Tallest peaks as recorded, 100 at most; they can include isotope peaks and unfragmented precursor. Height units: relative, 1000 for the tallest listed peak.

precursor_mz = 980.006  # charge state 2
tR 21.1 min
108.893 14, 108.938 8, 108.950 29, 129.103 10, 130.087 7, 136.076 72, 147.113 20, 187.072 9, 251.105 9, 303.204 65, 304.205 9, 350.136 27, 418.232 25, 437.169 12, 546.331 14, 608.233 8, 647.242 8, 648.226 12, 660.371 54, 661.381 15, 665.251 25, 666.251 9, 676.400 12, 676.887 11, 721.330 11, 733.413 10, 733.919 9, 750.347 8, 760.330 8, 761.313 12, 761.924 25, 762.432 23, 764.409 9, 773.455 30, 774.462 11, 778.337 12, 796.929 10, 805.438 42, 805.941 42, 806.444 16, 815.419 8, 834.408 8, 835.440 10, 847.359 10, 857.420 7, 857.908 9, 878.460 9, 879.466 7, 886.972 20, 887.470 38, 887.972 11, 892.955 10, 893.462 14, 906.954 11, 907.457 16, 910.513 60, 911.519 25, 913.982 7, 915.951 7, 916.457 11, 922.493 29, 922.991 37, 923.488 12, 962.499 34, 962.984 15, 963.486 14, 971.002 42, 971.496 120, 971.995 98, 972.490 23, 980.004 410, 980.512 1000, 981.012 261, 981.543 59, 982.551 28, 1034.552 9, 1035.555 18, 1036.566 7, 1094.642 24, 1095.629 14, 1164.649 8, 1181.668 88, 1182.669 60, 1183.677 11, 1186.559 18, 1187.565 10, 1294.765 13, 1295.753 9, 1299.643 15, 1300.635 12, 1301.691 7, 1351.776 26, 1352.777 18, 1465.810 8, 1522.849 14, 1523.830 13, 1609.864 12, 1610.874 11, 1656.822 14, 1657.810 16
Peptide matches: {"DAYSGNGISLAHINKDGVK": "confident"}
Matched intensity: 54%
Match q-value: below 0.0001
Observed mass: 1957.997 Da
Residues whose order the peaks leave open: L10-A11
Peak identities: y1-H2O at 129.103 | y1-NH3 at 130.087 | imm Y at 136.076 | y1 at 147.113 | b2 at 187.072 | internal YS at 251.105 | y3 at 303.204 | y3 iso1 at 304.205 | b3 at 350.136 | y4 at 418.232 | b4 at 437.169 | y5 at 546.331 | b6 at 608.233 | b7-H2O at 647.242 | b7-NH3 at 648.226 | y6 at 660.371 | b7 at 665.251 | b7 iso1 at 666.251 | y13^2 at 676.400 | y14^2 at 733.413 | y14^2 iso1 at 733.919 | a8 at 750.347 | b8-H2O at 760.330 | b8-NH3 at 761.313 | y15^2 at 761.924 | y15^2 iso1 at 762.432 | y7 at 773.455 | y7 iso1 at 774.462 | b8 at 778.337 | y16-NH3^2 at 796.929 | y16^2 at 805.438 | y16^2 iso1 at 805.941 | y16^2 iso2 at 806.444 | b9-H2O at 847.359 | b17^2 at 857.420 | y17-NH3^2 at 878.460 | y17^2 at 886.972 | y17^2 iso1 at 887.470 | y17^2 iso2 at 887.972 | b18^2 at 906.954 | b18^2 iso1 at 907.457 | y8 at 910.513 | y8 iso1 at 911.519 | y18-NH3^2 at 913.982 | y18^2 at 922.493 | y18^2 iso1 at 922.991 | y18^2 iso2 at 923.488 | precursor-H2O^2 at 971.002 | precursor-NH3^2 at 971.496 | precursor-NH3^2 iso1 at 971.995 | precursor-NH3^2 iso2 at 972.490 | precursor^2 at 980.004 | y10 at 1094.642 | y11-NH3 at 1164.649 | y11 at 1181.668 | y11 iso1 at 1182.669 | y11 iso2 at 1183.677 | b12 at 1186.559 | b12 iso1 at 1187.565 | y12 at 1294.765 | b13 at 1299.643 | b13 iso1 at 1300.635 | y13 at 1351.776 | y13 iso1 at 1352.777 | y14 at 1465.810 | y15 at 1522.849 | y16 at 1609.864 | y16 iso1 at 1610.874 | b16 at 1656.822

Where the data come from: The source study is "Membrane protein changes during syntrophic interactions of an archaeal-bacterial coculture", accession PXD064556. The study covers Nitratidesulfovibrio vulgaris str. Hildenborough and Methanococcus maripaludis S2. The sample: material: whole cells; medium: CCMA medium, anaerobic, 37 °C; time: stationary phase. The digestion used trypsin. Run on Orbitrap Exploris 480, fragmented with HCD.